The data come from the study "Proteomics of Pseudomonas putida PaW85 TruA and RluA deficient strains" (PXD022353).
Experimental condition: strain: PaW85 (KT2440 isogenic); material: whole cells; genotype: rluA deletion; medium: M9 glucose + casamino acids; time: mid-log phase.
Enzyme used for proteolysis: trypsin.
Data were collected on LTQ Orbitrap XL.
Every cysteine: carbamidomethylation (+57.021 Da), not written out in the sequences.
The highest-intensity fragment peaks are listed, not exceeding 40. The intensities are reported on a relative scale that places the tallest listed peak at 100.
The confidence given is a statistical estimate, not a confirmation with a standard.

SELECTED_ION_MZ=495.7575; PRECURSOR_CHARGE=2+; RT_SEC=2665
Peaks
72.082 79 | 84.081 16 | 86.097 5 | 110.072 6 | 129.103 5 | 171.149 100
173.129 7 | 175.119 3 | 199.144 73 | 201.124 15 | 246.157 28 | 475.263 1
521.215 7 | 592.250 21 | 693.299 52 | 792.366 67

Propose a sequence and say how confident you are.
{"VVVTACDAR": "firm"}

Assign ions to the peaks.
{"y1": 175.119, "y2": 246.157, "y4": 521.215, "y5": 592.250, "y6": 693.299, "y7": 792.366, "b2": 199.144, "a2": 171.149, "VT-CO internal": 173.129, "VT internal": 201.124, "immonium V": 72.082}

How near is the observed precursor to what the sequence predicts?
The mass error is +4.1 ppm, as the calculated m/z is 495.7555.